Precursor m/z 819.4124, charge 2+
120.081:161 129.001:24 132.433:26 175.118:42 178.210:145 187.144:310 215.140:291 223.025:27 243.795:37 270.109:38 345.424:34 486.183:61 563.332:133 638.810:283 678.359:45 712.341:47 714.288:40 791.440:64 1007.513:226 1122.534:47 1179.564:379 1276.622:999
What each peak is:
175.118  y1 +R
563.332  y4 +QLF
678.359  y5 +D
791.440  y6 +I
1007.513  y8 +SE
1122.534  y9 +D
1179.564  y10 +G
1276.622  y11 +P
638.810  y11^2+
712.341  y12^2+ +F
215.140  b2 +TL
187.144  a2
270.109  int PGD
486.183  int PGDSE
120.081  immonium F
Potential peptides:
1) TLFPGDSEIDQLFR	near certain, 99%
Mods: none; Theoretical neutral mass: 1636.8097 Da; Precursor mass error: +0.3 ppm; Intensity explained: 90%; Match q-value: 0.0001; Protein: cyclin-dependent kinase (LOC118270113, A0A2H1V8G8); Position in protein: 200-213; Precursor neutral mass: 1636.810 Da; Order not fixed by the main ion series: T1-L2, S7-E8, Q11-F13

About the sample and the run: Species in the dataset: Spodoptera frugiperda and Trichoplusia ni. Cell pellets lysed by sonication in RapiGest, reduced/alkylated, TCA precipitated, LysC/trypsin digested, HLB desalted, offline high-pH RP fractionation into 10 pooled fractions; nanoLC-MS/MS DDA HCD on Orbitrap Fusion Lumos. The peptides result from digestion with trypsin. The peak lists were processed by MaxQuant, which moves fragments of known charge to their 1+ m/z.